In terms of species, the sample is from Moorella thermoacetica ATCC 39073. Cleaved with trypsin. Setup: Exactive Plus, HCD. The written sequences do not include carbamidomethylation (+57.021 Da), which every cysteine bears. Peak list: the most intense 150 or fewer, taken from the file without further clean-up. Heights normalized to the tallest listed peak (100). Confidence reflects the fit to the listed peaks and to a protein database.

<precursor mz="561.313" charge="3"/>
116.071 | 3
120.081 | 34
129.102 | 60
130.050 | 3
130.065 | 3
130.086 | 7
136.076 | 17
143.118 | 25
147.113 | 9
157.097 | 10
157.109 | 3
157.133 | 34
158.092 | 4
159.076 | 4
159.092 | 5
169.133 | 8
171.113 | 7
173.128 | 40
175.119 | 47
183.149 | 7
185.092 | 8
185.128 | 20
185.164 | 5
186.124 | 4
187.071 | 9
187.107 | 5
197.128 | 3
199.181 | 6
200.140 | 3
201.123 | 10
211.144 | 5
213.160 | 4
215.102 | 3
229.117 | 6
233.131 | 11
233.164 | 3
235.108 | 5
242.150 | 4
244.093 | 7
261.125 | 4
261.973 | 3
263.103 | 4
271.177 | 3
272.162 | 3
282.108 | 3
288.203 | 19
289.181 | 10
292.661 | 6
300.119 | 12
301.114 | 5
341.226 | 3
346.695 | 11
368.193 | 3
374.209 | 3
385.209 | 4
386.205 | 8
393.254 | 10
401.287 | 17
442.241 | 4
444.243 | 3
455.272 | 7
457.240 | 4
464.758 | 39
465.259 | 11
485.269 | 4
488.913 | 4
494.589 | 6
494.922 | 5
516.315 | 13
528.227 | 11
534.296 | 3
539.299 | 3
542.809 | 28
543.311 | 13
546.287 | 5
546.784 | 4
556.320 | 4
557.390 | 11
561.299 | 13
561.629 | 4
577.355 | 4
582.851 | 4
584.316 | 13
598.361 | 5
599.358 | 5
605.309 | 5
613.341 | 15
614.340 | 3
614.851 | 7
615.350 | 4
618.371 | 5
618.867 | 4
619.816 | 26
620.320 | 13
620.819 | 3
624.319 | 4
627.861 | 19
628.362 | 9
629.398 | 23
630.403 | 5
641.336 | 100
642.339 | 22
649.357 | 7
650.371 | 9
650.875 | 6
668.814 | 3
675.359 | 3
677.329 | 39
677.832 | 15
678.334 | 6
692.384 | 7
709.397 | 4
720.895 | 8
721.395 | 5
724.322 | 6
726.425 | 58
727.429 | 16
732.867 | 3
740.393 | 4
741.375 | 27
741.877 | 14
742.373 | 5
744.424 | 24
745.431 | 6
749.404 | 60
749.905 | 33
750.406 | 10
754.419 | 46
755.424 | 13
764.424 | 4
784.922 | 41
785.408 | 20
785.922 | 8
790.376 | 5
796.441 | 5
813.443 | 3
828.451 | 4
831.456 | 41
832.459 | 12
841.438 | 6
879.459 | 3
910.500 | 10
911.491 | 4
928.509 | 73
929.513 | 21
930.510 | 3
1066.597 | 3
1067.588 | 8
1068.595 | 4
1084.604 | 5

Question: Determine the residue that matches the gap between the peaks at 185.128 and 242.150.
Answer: That is a gap of 57.022, so it matches glycine (G) (residue mass 57.021).

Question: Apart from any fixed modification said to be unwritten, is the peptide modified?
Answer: No, nothing to report.

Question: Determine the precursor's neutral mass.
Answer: Take the m/z, subtract 1.00728, multiply what remains by 3, and you get 1680.917 Da.

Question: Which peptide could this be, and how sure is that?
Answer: IAGGEGLPSDLDLLRR (very high, 99%)

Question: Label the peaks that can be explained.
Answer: y1-H2O at 157.109, a2 at 157.133, y1-NH3 at 158.092, y1 at 175.119, b2 at 185.128, b3 at 242.150, GGE internal at 244.093, PSD-H2O internal at 282.108, PSD internal at 300.119, GGEG internal at 301.114, y6++ at 393.254, PSDLD internal at 528.227, y9-NH3++ at 534.296, y9++ at 542.809, y9++ isotope at 543.311, y4 at 557.390, y11++ at 627.861, y11++ isotope at 628.362, y12++ at 692.384, y13++ at 720.895, y13++ isotope at 721.395, y14-H2O++ at 740.393, y14++ at 749.404, y14++ isotope at 749.905, y14++ 2nd isotope at 750.406, y15++ at 784.922, y9-H2O at 1066.597, y9-NH3 at 1067.588, y9-NH3 isotope at 1068.595, y9 at 1084.604